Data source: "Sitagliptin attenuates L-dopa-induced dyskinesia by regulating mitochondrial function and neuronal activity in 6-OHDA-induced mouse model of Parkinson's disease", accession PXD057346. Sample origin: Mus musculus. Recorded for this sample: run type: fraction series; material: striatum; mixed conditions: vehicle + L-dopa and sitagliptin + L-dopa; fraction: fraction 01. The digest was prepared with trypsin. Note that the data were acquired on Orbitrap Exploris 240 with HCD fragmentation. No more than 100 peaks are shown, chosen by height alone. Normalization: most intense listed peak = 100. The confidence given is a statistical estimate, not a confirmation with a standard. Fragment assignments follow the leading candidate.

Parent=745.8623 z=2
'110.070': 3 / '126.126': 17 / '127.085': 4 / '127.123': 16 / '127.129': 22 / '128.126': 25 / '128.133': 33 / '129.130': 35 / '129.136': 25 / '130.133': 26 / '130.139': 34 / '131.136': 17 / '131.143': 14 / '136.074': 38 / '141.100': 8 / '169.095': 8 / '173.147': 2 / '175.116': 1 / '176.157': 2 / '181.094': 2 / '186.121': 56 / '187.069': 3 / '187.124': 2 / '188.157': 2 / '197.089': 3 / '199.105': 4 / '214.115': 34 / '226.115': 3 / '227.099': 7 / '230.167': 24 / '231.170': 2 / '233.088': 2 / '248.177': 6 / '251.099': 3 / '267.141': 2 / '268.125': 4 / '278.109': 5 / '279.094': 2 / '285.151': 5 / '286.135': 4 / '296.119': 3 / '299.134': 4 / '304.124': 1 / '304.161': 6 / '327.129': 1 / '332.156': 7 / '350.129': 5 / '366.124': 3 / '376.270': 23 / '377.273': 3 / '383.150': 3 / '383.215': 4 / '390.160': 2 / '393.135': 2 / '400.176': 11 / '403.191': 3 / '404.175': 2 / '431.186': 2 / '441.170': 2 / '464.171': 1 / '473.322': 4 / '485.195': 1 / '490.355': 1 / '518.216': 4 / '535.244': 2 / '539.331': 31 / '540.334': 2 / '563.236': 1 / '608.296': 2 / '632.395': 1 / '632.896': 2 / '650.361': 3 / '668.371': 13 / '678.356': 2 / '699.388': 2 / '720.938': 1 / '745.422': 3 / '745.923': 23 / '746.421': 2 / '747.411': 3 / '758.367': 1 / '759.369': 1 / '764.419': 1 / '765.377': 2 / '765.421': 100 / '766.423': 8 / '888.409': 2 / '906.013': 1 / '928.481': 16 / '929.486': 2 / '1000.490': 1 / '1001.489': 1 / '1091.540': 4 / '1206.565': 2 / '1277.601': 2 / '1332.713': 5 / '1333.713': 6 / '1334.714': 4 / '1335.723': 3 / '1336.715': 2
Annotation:
376.270	y1
539.331	y2
668.371	y3
765.421	y4
928.481	y5
1091.540	y6
1206.565	y7
1277.601	y8
214.115	b2
285.151	b3
400.176	b4
563.236	b5
650.361	y3-18
747.411	y4-18
197.089	b2-17
267.141	b3-18
268.125	b3-17
383.150	b4-17
186.121	a2
535.244	a5
187.069	internal AD
199.105	internal PE-28
227.099	internal PE
251.099	internal DY-28
279.094	internal DY
286.135	internal VAD
299.134	internal YY-28
327.129	internal YY
350.129	internal ADY
390.160	internal YPE
136.074	Y immonium
230.167	intact tag
126.126	reporter
127.123	reporter
127.129	reporter
128.126	reporter
128.133	reporter
129.130	reporter
129.136	reporter
130.133	reporter
130.139	reporter
131.136	reporter
131.143	reporter
187.124	a2 iso1
231.170	intact tag iso1
377.273	y1 iso1
540.334	y2 iso1
766.423	y4 iso1
929.486	y5 iso1
Top candidate: NVADYYPEYK(+229.16)
Estimated probability: 0.99
PTMs: a TMT 6/10/11-plex tag on K10
Calculated mass: 1489.7292 Da
Error: -12.8 ppm
Intensity explained: 81%
Bonds covered: 8 of 9
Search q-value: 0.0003
Source protein: V-type proton ATPase subunit d 1 (Atp6v0d1, P51863)
Taxon: Mus musculus
Residues whose order the peaks leave open: N1-V2